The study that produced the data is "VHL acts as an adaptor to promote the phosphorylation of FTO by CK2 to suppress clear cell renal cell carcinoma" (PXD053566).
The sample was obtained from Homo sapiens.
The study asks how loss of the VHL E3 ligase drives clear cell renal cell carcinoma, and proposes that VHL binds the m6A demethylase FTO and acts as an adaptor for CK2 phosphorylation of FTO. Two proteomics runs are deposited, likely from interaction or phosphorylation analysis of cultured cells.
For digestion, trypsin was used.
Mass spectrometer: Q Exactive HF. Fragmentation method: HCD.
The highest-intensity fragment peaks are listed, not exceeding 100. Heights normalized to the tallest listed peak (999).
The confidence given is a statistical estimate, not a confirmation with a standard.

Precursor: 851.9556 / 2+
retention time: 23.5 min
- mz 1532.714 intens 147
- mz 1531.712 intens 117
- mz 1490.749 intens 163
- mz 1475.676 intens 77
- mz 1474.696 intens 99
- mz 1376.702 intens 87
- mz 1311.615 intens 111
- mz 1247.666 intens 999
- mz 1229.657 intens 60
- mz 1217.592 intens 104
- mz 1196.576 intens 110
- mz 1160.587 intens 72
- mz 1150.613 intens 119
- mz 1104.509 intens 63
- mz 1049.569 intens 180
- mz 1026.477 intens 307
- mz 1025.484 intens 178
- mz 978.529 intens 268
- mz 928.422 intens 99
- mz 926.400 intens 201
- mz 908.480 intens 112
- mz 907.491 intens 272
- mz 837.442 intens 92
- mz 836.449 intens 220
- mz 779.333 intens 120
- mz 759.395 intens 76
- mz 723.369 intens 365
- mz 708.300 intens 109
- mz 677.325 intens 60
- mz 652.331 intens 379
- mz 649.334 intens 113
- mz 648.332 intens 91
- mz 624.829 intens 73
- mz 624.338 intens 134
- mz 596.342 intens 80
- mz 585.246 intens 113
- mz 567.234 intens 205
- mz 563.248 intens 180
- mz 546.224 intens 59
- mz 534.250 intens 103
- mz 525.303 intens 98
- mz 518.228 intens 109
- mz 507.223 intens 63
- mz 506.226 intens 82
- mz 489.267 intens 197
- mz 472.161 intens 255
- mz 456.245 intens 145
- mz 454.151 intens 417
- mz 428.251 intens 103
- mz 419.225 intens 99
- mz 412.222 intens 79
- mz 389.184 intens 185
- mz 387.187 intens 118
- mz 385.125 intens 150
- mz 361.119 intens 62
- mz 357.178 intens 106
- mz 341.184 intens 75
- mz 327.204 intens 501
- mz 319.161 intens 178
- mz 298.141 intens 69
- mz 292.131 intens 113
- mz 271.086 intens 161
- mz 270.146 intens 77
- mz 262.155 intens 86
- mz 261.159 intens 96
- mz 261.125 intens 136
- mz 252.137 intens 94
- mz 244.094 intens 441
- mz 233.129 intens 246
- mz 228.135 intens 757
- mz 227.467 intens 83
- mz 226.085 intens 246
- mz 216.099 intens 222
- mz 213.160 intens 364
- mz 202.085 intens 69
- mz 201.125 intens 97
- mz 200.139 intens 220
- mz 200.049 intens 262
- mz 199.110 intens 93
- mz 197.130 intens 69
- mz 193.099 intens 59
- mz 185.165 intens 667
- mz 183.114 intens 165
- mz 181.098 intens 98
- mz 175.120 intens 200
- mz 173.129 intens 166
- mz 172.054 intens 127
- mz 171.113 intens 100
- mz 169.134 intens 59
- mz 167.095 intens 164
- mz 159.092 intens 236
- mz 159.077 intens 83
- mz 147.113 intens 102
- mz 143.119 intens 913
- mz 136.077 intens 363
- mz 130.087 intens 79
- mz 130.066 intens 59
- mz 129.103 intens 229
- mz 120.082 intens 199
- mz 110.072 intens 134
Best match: VINEPTAAALAYGLD(+57.02)K
Confidence in the match: fairly confident
Other possibilities: none close
PTMs: carbamidomethylation on D15; Molecular formula: C76H123N19O25; Calculated mass: 1701.8938 Da; Precursor mass error: +1.7 ppm; Share of listed intensity explained: 39%; Bond coverage: 13 of 15; Observed mass: 1701.897 Da; Residues whose order the peaks leave open: V1-I2, G13-L14
Fragment matches:
* 147.11 = y1
* 319.16 = y2
* 489.27 = y4
* 652.33 = y5
* 723.37 = y6
* 836.45 = y7
* 907.49 = y8
* 978.53 = y9
* 1049.57 = y10
* 1150.61 = y11
* 1247.67 = y12
* 624.34 = y12++
* 1376.70 = y13
* 1490.75 = y14
* 213.16 = b2
* 327.20 = b3
* 456.25 = b4
* 129.10 = y1-H2O
* 130.09 = y1-NH3
* 1229.66 = y12-H2O
* 185.17 = a2
* 428.25 = a4
* 252.14 = int(PTA-H2O)
* 270.15 = int(PTA)
* 292.13 = int(AYG)
* 341.18 = int(PTAA)
* 357.18 = int(INE)
* 412.22 = int(PTAAA)
* 506.23 = int(YGLD(+57.02))
* 525.30 = int(PTAAAL)
* 136.08 = immonium Y